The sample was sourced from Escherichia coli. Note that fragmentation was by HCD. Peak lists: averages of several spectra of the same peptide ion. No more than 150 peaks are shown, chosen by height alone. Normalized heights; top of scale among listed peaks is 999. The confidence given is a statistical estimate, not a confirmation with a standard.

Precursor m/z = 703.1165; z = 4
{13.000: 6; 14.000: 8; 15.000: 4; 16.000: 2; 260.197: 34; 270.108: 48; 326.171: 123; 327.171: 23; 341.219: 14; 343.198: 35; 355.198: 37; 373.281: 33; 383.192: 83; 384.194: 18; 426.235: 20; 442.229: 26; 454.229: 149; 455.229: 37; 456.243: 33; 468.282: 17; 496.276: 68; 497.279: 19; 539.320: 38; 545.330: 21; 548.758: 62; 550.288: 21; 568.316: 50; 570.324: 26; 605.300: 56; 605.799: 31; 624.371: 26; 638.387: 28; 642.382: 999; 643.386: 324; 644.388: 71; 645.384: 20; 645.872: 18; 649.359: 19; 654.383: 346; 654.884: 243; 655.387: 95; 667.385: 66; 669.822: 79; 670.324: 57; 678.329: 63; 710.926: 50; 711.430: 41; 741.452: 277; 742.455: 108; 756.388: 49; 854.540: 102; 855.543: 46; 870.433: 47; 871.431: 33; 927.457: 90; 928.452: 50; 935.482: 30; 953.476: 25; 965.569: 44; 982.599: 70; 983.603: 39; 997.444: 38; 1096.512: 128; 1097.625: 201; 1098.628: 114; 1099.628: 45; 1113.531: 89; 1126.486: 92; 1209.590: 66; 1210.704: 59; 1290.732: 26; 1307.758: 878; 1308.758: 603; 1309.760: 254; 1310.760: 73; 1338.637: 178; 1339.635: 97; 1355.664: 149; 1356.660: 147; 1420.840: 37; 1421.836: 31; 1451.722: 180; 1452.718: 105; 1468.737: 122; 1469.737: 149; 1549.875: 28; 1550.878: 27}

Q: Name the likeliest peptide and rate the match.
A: VINDKGENGWM[Oxidation]EIPIDQLVPGDIIK
ID confidence: very strong

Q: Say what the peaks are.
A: y2 = 260.197; y3 = 373.281; y5 = 545.330; y6 = 642.382; y7 = 741.452; y8 = 854.540; y9 = 982.599; y10 = 1097.625; y11 = 1210.704; y12 = 1307.758; y12^2 = 654.383; y13 = 1420.840; y13^2 = 710.926; y14 = 1549.875; b4 = 442.229; b5 = 570.324; b7 = 756.388; b8 = 870.433; b9 = 927.457; b10 = 1113.531; y6-18 = 624.371; y9-17 = 965.569; y12-17 = 1290.732; y12-17^2 = 645.872; b10-17 = 1096.512; b10-17^2 = 548.758; int PGD = 270.108; int PID = 326.171; int QLV = 341.219; int PGDI = 383.192; int PIDQ = 454.229; int DQLV = 456.243; int PGDII = 496.276; int PID 13C = 327.171; int PGDI 13C = 384.194; int PIDQ 13C = 455.229; int PGDII 13C = 497.279; y6 13C = 643.386; y6 13C2 = 644.388; y6 13C3 = 645.384; y12^2 13C = 654.884; y12^2 13C2 = 655.387; y13^2 13C = 711.430; y7 13C = 742.455; y8 13C = 855.543; b8 13C = 871.431; b9 13C = 928.452; y9 13C = 983.603; y10 13C = 1098.628; y10 13C2 = 1099.628; y12 13C = 1308.758; y12 13C2 = 1309.760; y12 13C3 = 1310.760; y13 13C = 1421.836; y14 13C = 1550.878

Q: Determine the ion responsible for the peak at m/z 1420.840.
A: The annotation at m/z 1420.840 is y13, which stands for the last 13 residues (IPIDQLVPGDIIK), charge 1+.

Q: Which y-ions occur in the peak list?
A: y2, y3, y5, y6, y7, y8, y9, y10, y11, y12, y13 and y14.

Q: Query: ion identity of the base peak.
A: For m/z 642.382, the assignment is y6: the last 6 residues (PGDIIK), charge 1+.

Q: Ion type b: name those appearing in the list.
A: b4, b5, b7, b8, b9 and b10.